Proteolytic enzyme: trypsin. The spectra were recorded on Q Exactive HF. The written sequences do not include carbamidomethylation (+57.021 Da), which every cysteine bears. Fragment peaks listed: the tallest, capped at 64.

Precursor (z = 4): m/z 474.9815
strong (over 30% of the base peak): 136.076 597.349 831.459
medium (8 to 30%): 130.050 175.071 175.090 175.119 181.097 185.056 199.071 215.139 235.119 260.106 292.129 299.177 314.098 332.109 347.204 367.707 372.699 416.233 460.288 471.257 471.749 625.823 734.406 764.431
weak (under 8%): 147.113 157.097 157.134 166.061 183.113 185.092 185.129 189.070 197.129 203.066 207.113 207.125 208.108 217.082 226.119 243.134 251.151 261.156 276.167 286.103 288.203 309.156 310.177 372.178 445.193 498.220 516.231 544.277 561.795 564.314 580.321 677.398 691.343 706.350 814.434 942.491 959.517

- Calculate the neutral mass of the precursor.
  By the relation M = (m/z − 1.00728) × 4, M is 1895.897 Da.

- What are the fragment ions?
  136.076 → Y immonium
157.134 → internal IA-CO
175.071 → a(2)
175.119 → y(1)
185.056 → b(2)-H2O
185.129 → internal IA
189.070 → internal MG
199.071 → internal SE-H2O
203.066 → b(2)
207.125 → internal PH-CO
215.139 → internal EI-CO
217.082 → internal SE
226.119 → internal QP
235.119 → internal PH
243.134 → internal EI
251.151 → internal HL
260.106 → internal AMG
276.167 → y(2)
292.129 → internal YQ
299.177 → y(5)^2+
314.098 → b(3)-H2O
332.109 → b(3)
347.204 → y(3)
367.707 → y(6)^2+
372.178 → internal PHH
416.233 → y(7)^2+
445.193 → b(4)
460.288 → y(4)
471.257 → y(8)-H2O^2+
471.749 → y(8)-NH3^2+
498.220 → b(5)-H2O
516.231 → b(5)
561.795 → y(9)^2+
580.321 → y(5)-NH3
597.349 → y(5)
625.823 → y(11)^2+
691.343 → y(12)^2+
734.406 → y(6)
814.434 → y(7)-NH3
831.459 → y(7)
942.491 → y(8)-NH3
959.517 → y(8)

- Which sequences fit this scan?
  DSEIAMGAYQPHHLATR
P(correct): 0.99
Not ruled out: none close